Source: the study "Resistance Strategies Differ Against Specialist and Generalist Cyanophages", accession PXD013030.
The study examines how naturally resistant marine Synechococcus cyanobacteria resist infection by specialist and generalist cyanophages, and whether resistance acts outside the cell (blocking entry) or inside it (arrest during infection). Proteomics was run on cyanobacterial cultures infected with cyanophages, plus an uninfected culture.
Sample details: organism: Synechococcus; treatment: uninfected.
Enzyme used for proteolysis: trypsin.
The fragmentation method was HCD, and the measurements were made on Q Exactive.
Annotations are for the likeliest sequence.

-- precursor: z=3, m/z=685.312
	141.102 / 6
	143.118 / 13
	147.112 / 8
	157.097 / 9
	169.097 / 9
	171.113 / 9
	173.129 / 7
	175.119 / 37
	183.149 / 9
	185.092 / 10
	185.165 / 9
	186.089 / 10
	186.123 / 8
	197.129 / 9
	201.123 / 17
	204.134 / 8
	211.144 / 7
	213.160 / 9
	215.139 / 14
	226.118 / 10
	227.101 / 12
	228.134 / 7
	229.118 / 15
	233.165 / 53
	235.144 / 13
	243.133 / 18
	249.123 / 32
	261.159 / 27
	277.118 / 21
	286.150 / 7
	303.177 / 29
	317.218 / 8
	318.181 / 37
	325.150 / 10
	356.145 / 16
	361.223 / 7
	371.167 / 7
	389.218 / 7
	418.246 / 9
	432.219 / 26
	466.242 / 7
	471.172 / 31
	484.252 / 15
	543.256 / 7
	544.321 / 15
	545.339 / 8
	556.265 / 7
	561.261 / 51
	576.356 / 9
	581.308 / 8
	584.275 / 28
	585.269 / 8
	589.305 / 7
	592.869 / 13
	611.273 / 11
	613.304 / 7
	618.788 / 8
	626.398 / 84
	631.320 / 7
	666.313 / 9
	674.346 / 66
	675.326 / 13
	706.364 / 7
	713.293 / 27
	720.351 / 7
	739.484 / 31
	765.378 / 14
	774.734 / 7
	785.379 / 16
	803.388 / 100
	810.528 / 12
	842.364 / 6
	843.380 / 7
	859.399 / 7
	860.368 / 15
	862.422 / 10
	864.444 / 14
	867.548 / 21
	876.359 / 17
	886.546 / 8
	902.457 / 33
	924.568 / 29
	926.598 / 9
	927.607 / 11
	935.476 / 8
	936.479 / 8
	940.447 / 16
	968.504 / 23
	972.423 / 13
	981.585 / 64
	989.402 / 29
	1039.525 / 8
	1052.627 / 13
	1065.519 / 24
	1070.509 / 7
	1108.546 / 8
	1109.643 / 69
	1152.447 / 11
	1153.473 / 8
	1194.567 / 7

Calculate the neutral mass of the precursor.
A neutral mass of 2052.914 Da follows from (m/z − 1.00728) × 3.

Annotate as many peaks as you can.
175.12	y_1
303.18	y_2
432.22	y_3
561.26	y_4
674.35	y_5
803.39	y_6
902.46	y_7
1065.52	y_8
1194.57	y_9
277.12	b_2
860.37	b_7
989.40	b_8
286.15	y_2-NH3
543.26	y_4-H2O
785.38	y_6-H2O
249.12	a_2
356.15	int(EPE)
471.17	int(PEED)
713.29	int(PEEDLE)

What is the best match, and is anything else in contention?
1. FEPEEDLEYVELEEQR (confidence 99%)

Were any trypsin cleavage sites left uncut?
None were missed.

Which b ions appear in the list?
b2, b7 and b8.